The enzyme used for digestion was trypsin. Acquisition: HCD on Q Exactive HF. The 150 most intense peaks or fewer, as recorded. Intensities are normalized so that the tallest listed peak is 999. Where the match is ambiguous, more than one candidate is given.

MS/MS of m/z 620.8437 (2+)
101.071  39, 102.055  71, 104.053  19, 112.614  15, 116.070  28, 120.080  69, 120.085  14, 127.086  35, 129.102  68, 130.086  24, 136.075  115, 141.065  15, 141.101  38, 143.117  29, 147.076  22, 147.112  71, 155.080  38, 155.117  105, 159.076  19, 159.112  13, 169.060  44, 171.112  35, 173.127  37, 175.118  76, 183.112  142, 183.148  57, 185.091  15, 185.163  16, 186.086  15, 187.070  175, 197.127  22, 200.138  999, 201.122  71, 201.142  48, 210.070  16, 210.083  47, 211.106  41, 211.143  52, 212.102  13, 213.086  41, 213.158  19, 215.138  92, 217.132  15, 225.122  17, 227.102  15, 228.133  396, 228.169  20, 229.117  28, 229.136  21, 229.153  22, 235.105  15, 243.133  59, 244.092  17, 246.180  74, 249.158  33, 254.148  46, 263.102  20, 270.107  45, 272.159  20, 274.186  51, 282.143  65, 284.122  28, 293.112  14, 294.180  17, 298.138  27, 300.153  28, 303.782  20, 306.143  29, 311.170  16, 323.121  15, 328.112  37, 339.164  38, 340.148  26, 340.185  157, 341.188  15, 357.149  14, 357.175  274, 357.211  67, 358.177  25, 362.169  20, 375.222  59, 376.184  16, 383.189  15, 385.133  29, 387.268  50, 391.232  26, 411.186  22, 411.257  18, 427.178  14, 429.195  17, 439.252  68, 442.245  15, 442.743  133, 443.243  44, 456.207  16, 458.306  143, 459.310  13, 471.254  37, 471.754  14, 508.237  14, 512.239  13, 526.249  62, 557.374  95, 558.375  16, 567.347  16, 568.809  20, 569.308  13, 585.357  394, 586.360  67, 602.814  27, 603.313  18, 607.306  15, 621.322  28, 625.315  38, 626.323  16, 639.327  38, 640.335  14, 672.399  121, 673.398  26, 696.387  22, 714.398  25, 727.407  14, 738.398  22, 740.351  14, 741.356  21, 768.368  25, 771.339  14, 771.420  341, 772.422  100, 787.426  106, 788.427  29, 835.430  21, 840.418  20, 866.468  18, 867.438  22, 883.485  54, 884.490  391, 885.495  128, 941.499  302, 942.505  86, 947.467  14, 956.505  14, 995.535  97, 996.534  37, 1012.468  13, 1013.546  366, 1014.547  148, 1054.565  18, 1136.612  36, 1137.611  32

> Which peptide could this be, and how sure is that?
NIEIGEPIEVK [near certain, 99%]

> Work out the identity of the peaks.
| m/z | ion |
|---|---|
| 200.138 | a2 |
| 228.133 | b2 |
| 585.357 | y5 |
| 1013.546 | y9 |
| 771.420 | y7 |
| 357.175 | b3 |
| 187.070 | internal GE |
| 340.185 | internal EPI |
| 1014.547 | y9 isotope |
| 772.422 | y7 isotope |
| 995.535 | y9-H2O |
| 215.138 | internal IE-CO |
| 246.180 | y2 |
| 201.122 | internal EV-CO |
| 102.055 | imm(E) |
| 147.112 | y1 |
| 439.252 | internal PIEV |
| 129.102 | y1-H2O |
| 586.360 | y5 isotope |
| 357.211 | y3-H2O |
| 282.143 | internal EIG-H2O |
| 243.133 | internal IE |
| 375.222 | y3 |
| 183.148 | internal PI-CO |
| 211.143 | internal PI |
| 201.142 | a2 isotope |
| 169.060 | internal GE-H2O |
| 211.106 | b2-NH3 |
| 339.164 | b3-H2O |
| 996.534 | y9-H2O isotope |
| 171.112 | internal IG |
| 143.117 | internal IG-CO |
| 284.122 | internal GEP |
| 300.153 | internal EIG |
| 229.117 | internal EV |
| 340.148 | b3-NH3 |
| 714.398 | y6 |
| 358.177 | b3 isotope |
| 130.086 | y1-NH3 |
| 696.387 | y6-H2O |
| 229.153 | y2-NH3 |
| 229.136 | b2 isotope |
| 228.169 | y2-H2O |
| 159.076 | internal GE-CO |
| 225.122 | internal IE-H2O |
| 429.195 | internal EIGE |
| 567.347 | y5-H2O |
| 227.102 | internal EP |
| 341.188 | internal EPI isotope |

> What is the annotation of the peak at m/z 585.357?
What appears at m/z 585.357 is y5, namely the last 5 residues (PIEVK), charge 1+.